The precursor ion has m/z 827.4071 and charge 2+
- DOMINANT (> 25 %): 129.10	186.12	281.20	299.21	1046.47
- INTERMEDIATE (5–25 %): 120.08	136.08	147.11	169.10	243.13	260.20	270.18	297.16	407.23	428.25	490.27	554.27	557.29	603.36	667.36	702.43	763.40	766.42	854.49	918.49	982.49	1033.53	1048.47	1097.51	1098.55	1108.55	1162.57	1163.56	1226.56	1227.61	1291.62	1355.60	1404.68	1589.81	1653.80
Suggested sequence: GKIEEDSEVLM(ox)M(ox)IK (very high, 99%)
Modified residues: oxidation on M11 and oxidation on M12
Chemical formula: C69H120N16O26S2
Calculated monoisotopic mass: 1652.8001 Da
Error: -0.3 ppm
Share of listed intensity explained: 70%
Cleavages seen: 11 of 13
Neutral mass: 1652.800 Da
Peaks accounted for:
- 129.10: y1-H2O
- 147.11: y1
- 169.10: b2-NH3
- 186.12: b2
- 260.20: y2
- 281.20: b3-H2O
- 299.21: b3
- 407.23: y3
- 428.25: b4
- 490.27: y4-CH4SO
- 554.27: y4
- 557.29: b5
- 603.36: y5-CH4SO
- 667.36: y5
- 702.43: y6-CH4SO
- 766.42: y6
- 918.49: y8-CH4SO
- 982.49: y8
- 1033.53: y9-CH4SO
- 1097.51: y9
- 1162.57: y10-CH4SO
- 1226.56: y10
- 1291.62: y11-CH4SO
- 1355.60: y11

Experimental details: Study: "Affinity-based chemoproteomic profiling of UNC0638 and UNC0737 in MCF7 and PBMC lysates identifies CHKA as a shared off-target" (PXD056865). The sample analysed here came from Homo sapiens. Proteolytic enzyme: trypsin. The measurements were made on Q Exactive. Fragment peaks have been charge-reduced to 1+ wherever their charge could be determined.